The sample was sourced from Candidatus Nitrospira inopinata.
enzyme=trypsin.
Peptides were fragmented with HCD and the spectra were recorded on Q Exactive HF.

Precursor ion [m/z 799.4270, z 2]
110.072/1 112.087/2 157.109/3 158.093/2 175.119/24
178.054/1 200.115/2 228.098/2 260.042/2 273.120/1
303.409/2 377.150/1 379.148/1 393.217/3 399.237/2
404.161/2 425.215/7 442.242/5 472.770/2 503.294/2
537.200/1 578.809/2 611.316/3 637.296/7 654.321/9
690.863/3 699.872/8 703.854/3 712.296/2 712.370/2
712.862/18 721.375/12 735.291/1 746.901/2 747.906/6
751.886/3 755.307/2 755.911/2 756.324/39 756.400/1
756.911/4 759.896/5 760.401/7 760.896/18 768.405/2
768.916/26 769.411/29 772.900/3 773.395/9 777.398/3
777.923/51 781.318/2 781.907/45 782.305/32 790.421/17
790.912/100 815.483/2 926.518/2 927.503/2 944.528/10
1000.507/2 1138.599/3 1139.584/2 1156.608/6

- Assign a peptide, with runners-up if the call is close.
  [Carbamyl]-RLEPDEVGRQTVR (prob. 0.85); or another sequence or form (prob. 0.15)

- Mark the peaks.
  175.119 y(1) +R, 503.294 y(4) +QTV, 815.483 y(7) +VGR, 944.528 y(8) +E, 472.770 y(8)^2+, 1156.608 y(10) +PD, 578.809 y(10)^2+, 699.872 y(12)^2+ +LE, 200.115 b(1) +[Carbamyl]-R, 442.242 b(3) +LE, 654.321 b(5) +PD, 712.370 b(12)^2+, 157.109 y(1)-H2O, 158.093 y(1)-NH3, 399.237 y(7)-H2O^2+, 926.518 y(8)-H2O, 927.503 y(8)-NH3, 1138.599 y(10)-H2O, 1139.584 y(10)-NH3, 690.863 y(12)-H2O^2+, 425.215 b(3)-NH3, 637.296 b(5)-NH3, 703.854 b(12)-NH3^2+, 790.421 precursor-H2O^2+, 790.912 precursor-NH3^2+, 112.087 Imm-R-NH3